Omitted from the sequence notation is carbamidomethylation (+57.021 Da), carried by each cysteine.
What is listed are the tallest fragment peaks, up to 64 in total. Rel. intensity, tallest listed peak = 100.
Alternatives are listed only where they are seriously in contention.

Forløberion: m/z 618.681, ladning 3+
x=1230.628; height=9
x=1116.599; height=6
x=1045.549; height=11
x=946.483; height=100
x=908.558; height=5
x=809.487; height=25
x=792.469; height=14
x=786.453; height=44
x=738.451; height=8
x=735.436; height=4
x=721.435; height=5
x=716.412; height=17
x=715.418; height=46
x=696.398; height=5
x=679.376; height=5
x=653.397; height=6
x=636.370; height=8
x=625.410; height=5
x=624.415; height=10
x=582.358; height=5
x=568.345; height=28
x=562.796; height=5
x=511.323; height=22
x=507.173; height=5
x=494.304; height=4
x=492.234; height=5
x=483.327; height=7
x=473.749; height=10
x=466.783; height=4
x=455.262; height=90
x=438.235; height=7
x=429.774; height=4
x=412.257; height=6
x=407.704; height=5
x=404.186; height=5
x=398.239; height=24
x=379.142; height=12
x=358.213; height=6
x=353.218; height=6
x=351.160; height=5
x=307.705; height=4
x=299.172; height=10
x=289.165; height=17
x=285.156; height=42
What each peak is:
- b3, 285.156
- LNA internal, 299.172
- y3, 358.213
- CAF internal, 379.142
- b4, 398.239
- LLNA internal, 412.257
- y4-17, 438.235
- y4, 455.262
- y8^2+, 473.749
- a5, 483.327
- b5-17, 494.304
- b5, 511.323
- y5, 568.345
- b6, 624.415
- y6, 715.418
- b7-17, 721.435
- b7, 738.451
- y7, 786.453
- b8-17, 792.469
- b8, 809.487
- b9, 908.558
- y8, 946.483
- y9, 1045.549
- y10, 1116.599
- y11, 1230.628
Rank 1: GVQLLLNAVCAFLPNPK
Match confidence: 0.99
Calculated monoisotopic mass: 1853.0233 Da
Bonds covered: 12 of 16
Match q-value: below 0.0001
Protein: Elongation factor G 1 (fusA1, Q1D9P5)
Residues: 269-285
Species: Myxococcus xanthus
Neutral mass: 1853.021 Da

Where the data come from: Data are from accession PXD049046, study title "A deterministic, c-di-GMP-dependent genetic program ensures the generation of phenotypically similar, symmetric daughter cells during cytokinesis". The sample was taken from Myxococcus xanthus. Sample details: material: cells; treatment: biotin 100 µM and cephalexin 35 µg/ml; time: 4 h; medium: 1% CTT liquid medium; extract: streptavidin enrichment of biotinylated proteins, on-bead tryptic digest. Proteolysis: trypsin. The measurements used Orbitrap Exploris 480 as the mass spectrometer and HCD for fragmentation.